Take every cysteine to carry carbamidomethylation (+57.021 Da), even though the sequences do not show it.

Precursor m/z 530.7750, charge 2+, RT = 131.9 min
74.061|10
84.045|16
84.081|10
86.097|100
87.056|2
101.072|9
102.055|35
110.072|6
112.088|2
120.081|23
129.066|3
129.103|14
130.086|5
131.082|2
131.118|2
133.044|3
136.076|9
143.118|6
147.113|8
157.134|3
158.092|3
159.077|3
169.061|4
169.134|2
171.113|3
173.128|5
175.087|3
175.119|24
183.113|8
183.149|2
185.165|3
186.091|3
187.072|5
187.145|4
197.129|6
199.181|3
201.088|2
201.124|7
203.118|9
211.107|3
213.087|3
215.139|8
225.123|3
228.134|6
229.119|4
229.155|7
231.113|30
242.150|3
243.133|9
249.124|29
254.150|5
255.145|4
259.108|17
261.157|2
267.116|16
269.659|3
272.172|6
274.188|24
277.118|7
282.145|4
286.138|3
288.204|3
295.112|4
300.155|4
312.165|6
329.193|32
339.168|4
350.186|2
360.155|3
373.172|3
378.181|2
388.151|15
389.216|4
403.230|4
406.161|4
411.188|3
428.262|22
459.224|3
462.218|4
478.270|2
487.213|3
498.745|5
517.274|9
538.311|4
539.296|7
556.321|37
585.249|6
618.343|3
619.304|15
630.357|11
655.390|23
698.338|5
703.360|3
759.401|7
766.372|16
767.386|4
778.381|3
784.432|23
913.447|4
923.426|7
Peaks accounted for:
m/z 175.12: y1
m/z 272.17: y2
m/z 329.19: y3
m/z 428.26: y4
m/z 556.32: y5
m/z 655.39: y6
m/z 784.43: y7
m/z 277.12: b2
m/z 406.16: b3
m/z 158.09: y1-NH3
m/z 255.15: y2-NH3
m/z 312.17: y3-NH3
m/z 539.30: y5-NH3
m/z 259.11: b2-H2O
m/z 388.15: b3-H2O
m/z 102.06: a1
m/z 249.12: a2
m/z 254.15: int(VGP)
m/z 84.05: imm. E-H2O
m/z 101.07: imm. Q
m/z 112.09: imm. R-NH3
m/z 120.08: imm. F
Proposed sequence: EFEVQVGPR
Estimated probability: 99%
PTMs: none
Elemental formula: C47H73N13O15
Matched intensity: 39%
Bonds covered: 7 of 8
Neutral mass: 1059.535 Da
Order taken from the database: E1-F2

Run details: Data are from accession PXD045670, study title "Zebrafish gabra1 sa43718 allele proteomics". Sample source (organism): Danio rerio. Sample details: material: whole brain homogenate. Digestion of the proteins employed trypsin. The data come from Q Exactive.